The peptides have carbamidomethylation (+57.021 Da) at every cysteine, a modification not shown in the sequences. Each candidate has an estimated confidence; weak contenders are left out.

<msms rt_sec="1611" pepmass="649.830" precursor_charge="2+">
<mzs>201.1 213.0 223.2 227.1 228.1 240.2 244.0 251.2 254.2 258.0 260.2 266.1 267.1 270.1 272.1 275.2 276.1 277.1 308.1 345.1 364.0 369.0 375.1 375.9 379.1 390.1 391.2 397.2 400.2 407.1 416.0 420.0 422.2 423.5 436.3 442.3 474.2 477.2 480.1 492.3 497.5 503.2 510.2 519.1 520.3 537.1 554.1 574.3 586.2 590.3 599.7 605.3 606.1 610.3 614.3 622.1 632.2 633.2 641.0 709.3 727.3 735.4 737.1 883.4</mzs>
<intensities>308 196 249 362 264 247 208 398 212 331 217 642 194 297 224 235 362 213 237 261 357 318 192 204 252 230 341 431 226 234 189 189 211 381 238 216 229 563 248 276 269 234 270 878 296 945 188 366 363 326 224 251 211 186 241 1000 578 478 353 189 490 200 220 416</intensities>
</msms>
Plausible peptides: {"ASEQGVHLGCLK": "99%"}
Theoretical neutral mass: 1297.6449 Da
Intensity explained: 19%
Backbone bonds with an ion: 6 of 11
From protein: Probable molybdopterin-guanine dinucleotide biosynthesis adapter protein (mobB, O31704)
Location: 31-42
Neutral mass: 1297.645 Da
Residues the ladder does not order: S2-Q4, G5-V6, C10-K12
Identified fragments:
ion	m/z
y3	420.0
y4	477.2
y5	590.3
y6	727.3
y8	883.4
y8^2	442.3
y11^2	614.3
b4	416.0
b7	709.3
b3-H2O	270.1
b6-H2O	554.1
y2 or a3	260.2
parent-H2O^2	641.0

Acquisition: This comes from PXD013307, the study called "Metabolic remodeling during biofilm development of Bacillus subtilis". The specimen is from Bacillus subtilis subsp. subtilis NCIB 3610 = ATCC 6051 = DSM 10. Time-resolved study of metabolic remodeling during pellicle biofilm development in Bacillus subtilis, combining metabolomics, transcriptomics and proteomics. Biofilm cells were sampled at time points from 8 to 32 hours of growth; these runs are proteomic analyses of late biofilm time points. The sample: strain: NCIB 3610; material: pellicle biofilm cells; time: 28 h. The sample was digested using trypsin. These are HCD spectra. Fragment tolerance: 0.5 m/z.